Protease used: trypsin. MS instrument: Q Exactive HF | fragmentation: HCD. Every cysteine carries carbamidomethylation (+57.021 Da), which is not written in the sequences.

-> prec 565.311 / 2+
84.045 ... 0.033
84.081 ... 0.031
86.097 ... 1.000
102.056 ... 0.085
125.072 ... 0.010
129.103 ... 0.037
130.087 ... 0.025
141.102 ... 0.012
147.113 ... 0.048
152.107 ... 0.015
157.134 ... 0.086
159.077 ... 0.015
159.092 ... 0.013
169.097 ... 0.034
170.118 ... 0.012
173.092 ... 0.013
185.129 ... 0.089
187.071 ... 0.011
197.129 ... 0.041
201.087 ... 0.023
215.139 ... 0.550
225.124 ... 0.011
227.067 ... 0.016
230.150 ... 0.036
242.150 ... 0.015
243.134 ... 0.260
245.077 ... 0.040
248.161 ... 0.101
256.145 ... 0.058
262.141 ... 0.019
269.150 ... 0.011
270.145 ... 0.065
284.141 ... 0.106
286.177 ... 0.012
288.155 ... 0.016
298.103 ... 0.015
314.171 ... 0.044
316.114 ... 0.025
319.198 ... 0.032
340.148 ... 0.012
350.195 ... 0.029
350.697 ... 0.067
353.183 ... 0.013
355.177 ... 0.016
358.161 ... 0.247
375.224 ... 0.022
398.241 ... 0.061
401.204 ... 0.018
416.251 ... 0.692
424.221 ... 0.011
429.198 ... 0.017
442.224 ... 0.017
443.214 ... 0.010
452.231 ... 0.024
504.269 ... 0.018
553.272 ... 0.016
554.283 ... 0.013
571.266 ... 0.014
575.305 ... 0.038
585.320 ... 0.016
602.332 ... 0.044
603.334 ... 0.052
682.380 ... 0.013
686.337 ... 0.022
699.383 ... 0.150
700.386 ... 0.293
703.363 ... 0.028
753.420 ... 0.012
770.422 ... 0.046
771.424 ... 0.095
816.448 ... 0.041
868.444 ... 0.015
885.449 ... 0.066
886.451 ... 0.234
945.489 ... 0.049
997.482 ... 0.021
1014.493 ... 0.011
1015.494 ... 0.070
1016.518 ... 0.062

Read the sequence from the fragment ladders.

The 2+ precursor ion, m/z 565.311, has neutral mass 1128.607 Da.

y ions: C-terminus first, starting mass water plus a proton (19.018):
y1 147.113: +128.095 = K
y2 262.141: +115.028 = D
y3 375.224: +113.083 = L/I
y4 504.269: +129.045 = E
y5 575.305: +71.036 = A
y6 703.363: +128.058 = Q
y7 816.448: +113.085 = L/I
y8 945.489: +129.041 = E
y9 1016.518: +71.029 = A
MH+ exceeds the last y ion by 113.10, corresponding to L/I

b ladder (N-terminus first), start = proton (1.007):
b2 185.129: +184.122 = a gap (could be A + L/I, in either order)
b3 314.171: +129.042 = E

The matching peptide is IAELQAELDK; 1128.603 Da is its calculated mass. Caveat: nothing in these steps tells L from I.

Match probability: 0.99
Peak labels:
84.045,imm. E-18
84.081,imm. K-17
86.097,imm. L/I
102.056,imm. E
129.103,y1-18
130.087,y1-17
147.113,y1
157.134,a2
185.129,b2
262.141,y2
286.177,a3
288.155,y5^2
314.171,b3
375.224,y3
504.269,y4
575.305,y5
686.337,y6-17
703.363,y6
816.448,y7
945.489,y8
1016.518,y9
Likely interfering peptide: LEDAPWPATK, charge 2, m/z 564.29; its peaks: b2 243.134, y2 248.161, y3 319.198, b3 358.161, y4 416.251, b4 429.198, y5 602.332, y6 699.383, y7 770.422, y8 885.449, y9 1014.493